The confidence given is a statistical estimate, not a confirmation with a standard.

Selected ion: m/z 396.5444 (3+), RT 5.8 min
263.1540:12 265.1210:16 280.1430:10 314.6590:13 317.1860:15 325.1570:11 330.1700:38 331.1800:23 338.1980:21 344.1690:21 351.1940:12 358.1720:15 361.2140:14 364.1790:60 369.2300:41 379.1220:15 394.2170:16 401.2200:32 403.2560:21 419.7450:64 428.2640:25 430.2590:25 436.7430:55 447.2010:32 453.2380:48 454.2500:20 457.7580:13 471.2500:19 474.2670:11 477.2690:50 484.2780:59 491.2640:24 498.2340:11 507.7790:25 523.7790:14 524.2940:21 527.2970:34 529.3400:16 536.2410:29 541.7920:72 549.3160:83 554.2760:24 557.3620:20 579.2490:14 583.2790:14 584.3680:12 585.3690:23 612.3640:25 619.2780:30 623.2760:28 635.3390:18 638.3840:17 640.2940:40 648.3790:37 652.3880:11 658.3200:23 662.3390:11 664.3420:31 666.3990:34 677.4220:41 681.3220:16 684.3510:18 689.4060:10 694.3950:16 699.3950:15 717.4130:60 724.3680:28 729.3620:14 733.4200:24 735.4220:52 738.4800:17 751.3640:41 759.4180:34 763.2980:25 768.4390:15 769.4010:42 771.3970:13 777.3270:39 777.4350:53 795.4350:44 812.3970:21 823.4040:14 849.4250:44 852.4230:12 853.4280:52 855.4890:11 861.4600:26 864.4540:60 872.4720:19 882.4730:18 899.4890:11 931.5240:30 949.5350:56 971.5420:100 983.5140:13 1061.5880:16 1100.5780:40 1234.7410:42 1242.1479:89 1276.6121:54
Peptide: SEVHTSKLVTS
ID confidence: 0.99
Molecular formula: C50H86N14O19; Calculated monoisotopic mass: 1186.6194 Da; Precursor mass error: -6.7 ppm; Backbone bonds with an ion: 7 of 10; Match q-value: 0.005; Residues whose order the peaks leave open: T5-L8
Fragment matches: 430.2590 internal-TSKL, 436.7430 y8^2+, 477.2690 y9-H2O^2+, 491.2640 b9^2+, 529.3400 y5-H2O, 536.2410 b5-H2O, 541.7920 b10^2+, 623.2760 b6-H2O, 717.4130 y7-H2O, 735.4220 y7, 751.3640 b7-H2O, 864.4540 b8-H2O, 872.4720 y8, 882.4730 b8, 971.5420 y9, 1100.5780 y10

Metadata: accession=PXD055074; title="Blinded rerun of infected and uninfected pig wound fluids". The biological source of the sample is Sus scrofa domesticus. Sample conditions: material: wound fluid from dressing; time: 24 hours post infection (day 1); extract: endogenous peptides (30 kDa filtrate). Protease for the digest: trypsin. The measurements were made on timsTOF HT.